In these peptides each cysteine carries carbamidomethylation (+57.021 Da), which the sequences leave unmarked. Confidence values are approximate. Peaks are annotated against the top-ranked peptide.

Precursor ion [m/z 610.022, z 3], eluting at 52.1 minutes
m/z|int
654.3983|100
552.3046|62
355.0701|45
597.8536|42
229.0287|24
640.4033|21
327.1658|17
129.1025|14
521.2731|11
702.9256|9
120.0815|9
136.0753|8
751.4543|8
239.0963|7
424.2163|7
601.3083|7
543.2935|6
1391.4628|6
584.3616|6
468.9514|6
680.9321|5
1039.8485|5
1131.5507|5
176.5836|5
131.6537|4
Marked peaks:
y4: 327.1658
y5 +P: 424.2163
y6 +P: 521.2731
b12^2: 597.8536
b13^2 +L: 654.3983
b14^2 +P: 702.9256
b15^2 +P: 751.4543
Candidates, best first:
* KPRTARGGGLSLLPPPPGG (weak)
Precursor neutral mass: 1827.044 Da

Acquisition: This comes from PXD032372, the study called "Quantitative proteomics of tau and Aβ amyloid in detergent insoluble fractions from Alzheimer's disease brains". The origin of the sample is Homo sapiens. Sample details: material: frontal cortex; clinical group: Alzheimer's disease. Cleaved with Lys-N. The peptide ions were fragmented by HCD; the mass spectrometer was Orbitrap Eclipse.